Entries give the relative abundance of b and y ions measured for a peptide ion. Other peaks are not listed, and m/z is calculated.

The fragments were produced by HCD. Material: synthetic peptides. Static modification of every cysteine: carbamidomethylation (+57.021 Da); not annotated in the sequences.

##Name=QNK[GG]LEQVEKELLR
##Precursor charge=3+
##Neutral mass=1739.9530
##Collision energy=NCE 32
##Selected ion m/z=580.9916
175.119(30) y1
243.109(7) b2
288.203(12) y2
329.716(22) y5^2
364.190(3) b5^2
394.237(11) y6^2
401.287(30) y3
443.771(22) y7^2
507.801(34) y8^2
530.330(74) y4
572.322(81) y9^2
628.864(100) y10^2
658.425(82) y5
727.373(6) b5
749.933(29) y11^2
787.467(95) y6
806.954(17) y12^2
855.432(2) b6
886.536(39) y7
1014.594(15) y8
1143.637(9) y9
1256.721(4) y10

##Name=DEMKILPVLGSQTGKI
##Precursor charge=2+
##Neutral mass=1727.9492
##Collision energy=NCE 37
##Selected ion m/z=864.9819
245.077(100) b2
260.197(14) y2
317.218(15) y3
376.117(26) b3
418.266(19) y4
504.212(22) b4
546.325(9) y5
617.296(79) b5
633.357(13) y6
677.427(4) y13^2
690.378(37) y7
730.380(34) b6
803.462(36) y8
902.531(5) y9
926.502(9) b8
999.583(98) y10
1112.667(33) y11
1225.751(10) y12

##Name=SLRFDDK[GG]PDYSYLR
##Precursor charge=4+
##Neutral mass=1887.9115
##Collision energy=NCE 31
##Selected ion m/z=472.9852
175.119(29) y1
201.123(31) b2
226.137(6) y3^2
288.203(56) y2
310.164(4) b5^2
357.224(11) b3
451.266(97) y3
457.224(21) y7^2
488.746(8) b7^2
538.298(100) y4
578.293(6) y8^2
619.320(17) b5
676.318(17) b10^2
701.362(31) y5
734.347(35) b6
816.389(14) y6
913.441(18) y7
976.485(15) b7

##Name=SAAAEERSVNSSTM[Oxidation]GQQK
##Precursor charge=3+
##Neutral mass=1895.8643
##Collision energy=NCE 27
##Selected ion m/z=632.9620
147.113(6) y1
159.076(54) b2
230.114(36) b3
301.151(6) b4
304.147(3) y5^2
354.671(2) y6^2
430.193(2) b5
441.703(3) y8^2
460.251(9) y4
498.724(4) y9^2
508.244(4) b10^2
551.760(4) b11^2
607.287(11) y5
669.825(9) y12^2
708.334(16) y6
715.337(3) b7
734.346(25) y13^2
795.367(12) y7
798.868(52) y14^2
802.369(17) b8
834.386(73) y15^2
869.905(100) y16^2
882.399(8) y8
901.437(10) b9
905.423(3) y17^2
996.441(15) y9
1015.480(6) b10
1102.512(3) b11

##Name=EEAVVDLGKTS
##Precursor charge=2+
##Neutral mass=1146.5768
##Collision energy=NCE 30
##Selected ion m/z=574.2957
106.050(4) y1
207.098(14) y2
259.092(42) b2
330.130(51) b3
335.193(14) y3
360.200(3) y7^2
392.214(36) y4
409.735(2) y8^2
429.198(21) b4
445.253(2) y9^2
505.298(38) y5
528.266(3) b5
620.325(74) y6
719.393(100) y7
756.377(2) b7
818.462(25) y8
889.499(31) y9

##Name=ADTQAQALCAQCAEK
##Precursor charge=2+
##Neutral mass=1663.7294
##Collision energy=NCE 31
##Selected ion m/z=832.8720
147.113(10) y1
187.071(17) b2
276.155(4) y2
288.119(14) b3
347.193(14) y3
416.178(21) b4
487.215(39) b5
507.223(41) y4
615.273(13) b6
635.282(21) y5
686.310(17) b7
706.319(38) y6
799.394(4) b8
866.349(97) y7
979.434(89) y8
1050.471(100) y9
1178.529(57) y10
1249.566(65) y11

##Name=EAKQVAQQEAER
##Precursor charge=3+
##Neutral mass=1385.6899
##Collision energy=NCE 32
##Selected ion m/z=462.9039
175.119(66) y1
304.162(20) y2
375.199(75) y3
457.241(24) b4
504.241(100) y4
556.309(15) b5
593.812(8) y10^2
627.346(14) b6
632.300(98) y5
755.405(8) b7
760.358(35) y6

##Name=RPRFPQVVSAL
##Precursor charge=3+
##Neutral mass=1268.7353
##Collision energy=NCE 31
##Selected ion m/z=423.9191
132.102(55) y1
203.139(7) y2
327.695(3) b5^2
391.725(26) b6^2
441.259(36) b7^2
490.793(35) b8^2
534.309(100) b9^2
557.331(2) b4
569.828(25) b10^2
782.442(2) b6
881.510(4) b7
980.579(2) b8